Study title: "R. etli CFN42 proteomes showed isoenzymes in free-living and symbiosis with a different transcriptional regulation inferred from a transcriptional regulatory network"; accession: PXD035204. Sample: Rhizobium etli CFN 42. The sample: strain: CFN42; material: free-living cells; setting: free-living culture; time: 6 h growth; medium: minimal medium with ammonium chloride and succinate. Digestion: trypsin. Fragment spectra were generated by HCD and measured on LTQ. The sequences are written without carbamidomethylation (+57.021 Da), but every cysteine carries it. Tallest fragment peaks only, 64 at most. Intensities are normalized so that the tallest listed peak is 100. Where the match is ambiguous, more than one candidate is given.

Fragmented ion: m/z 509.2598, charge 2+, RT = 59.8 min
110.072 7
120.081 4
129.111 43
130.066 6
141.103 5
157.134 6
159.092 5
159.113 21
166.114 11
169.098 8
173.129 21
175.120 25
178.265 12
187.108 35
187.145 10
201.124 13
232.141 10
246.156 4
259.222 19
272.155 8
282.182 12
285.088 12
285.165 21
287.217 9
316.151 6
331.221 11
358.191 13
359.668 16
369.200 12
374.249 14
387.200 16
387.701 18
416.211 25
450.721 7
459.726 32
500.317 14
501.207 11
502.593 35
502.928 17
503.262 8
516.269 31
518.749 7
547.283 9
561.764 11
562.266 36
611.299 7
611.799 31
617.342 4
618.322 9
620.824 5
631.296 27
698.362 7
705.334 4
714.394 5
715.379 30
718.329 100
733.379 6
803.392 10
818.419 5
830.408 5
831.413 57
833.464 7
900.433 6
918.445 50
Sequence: VSLSDFHGR 99%
PTMs: none
Elemental formula: C44H68N14O14
Precursor error: +1.1 ppm
Intensity explained: 50%
Backbone bonds with an ion: 8 of 8
Organism: Rhizobium etli
Peak identities:
110.072 H immonium
120.081 F immonium
159.113 a(2)
169.098 b(2)-H2O
173.129 SL-CO internal
175.120 y(1)
187.108 b(2)
201.124 SL internal
232.141 y(2)
282.182 b(3)-H2O
316.151 y(5)++
359.668 y(6)++
369.200 y(3)
416.211 y(7)++
450.721 y(8)-H2O++
459.726 y(8)++
516.269 y(4)
631.296 y(5)
718.329 y(6)
831.413 y(7)
900.433 y(8)-H2O
918.445 y(8)